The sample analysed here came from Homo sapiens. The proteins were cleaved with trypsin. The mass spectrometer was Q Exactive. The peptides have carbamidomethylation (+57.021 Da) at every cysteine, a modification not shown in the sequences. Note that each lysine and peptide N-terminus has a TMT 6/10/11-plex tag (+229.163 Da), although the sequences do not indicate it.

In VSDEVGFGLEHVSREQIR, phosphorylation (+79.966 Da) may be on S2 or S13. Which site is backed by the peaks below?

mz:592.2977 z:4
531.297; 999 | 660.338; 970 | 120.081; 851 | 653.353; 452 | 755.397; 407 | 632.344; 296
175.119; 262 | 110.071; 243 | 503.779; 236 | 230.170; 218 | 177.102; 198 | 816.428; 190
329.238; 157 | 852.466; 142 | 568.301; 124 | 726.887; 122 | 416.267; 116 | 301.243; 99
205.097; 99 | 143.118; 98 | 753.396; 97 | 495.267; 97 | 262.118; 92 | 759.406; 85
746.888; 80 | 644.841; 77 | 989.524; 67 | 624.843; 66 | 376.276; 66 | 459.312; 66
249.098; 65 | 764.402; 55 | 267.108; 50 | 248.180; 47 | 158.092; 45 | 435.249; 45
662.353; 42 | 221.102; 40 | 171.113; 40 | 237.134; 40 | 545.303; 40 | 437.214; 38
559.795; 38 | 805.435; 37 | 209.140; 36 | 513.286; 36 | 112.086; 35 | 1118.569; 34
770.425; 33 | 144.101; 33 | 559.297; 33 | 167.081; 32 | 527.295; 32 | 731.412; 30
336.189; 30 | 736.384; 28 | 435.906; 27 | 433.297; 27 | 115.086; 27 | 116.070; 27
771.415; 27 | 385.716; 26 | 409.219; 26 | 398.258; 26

S13 is the modified position, so the peptide reads VSDEVGFGLEHVS(ph)REQIR. ion(s): b3 at 531.297, b4 at 660.338 and b6 at 816.428 | fits: S13 | does not fit: S2.

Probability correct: 99%
Peak labels: 175.119 -> y1 | 545.303 -> y4 | 329.238 -> b1 | 416.267 -> b2 | 531.297 -> b3 | 660.338 -> b4 | 759.406 -> b5 | 816.428 -> b6 | 158.092 -> y1-NH3 | 527.295 -> y4-H2O | 770.425 -> y6-H3PO4 | 385.716 -> y6-H3PO4++ | 435.249 -> y7-H3PO4++ | 503.779 -> y8-H3PO4++ | 568.301 -> y9-H3PO4++ | 624.843 -> y10-H3PO4++ | 653.353 -> y11-H3PO4++ | 726.887 -> y12-H3PO4++ | 755.397 -> y13-H3PO4++ | 398.258 -> b2-H2O | 513.286 -> b3-H2O | 301.243 -> a1 | 632.344 -> a4 | 731.412 -> a5 | 143.118 -> int. GL-CO | 171.113 -> int. GL | 177.102 -> int. GF-CO | 205.097 -> int. GF | 209.140 -> int. HV-CO | 237.134 -> int. HV | 249.098 -> int. EH-H2O | 262.118 -> int. GFG | 267.108 -> int. EH | 437.214 -> int. GLEH | 110.071 -> immonium H | 112.086 -> immonium R-NH3 | 120.081 -> immonium F | 230.170 -> whole tag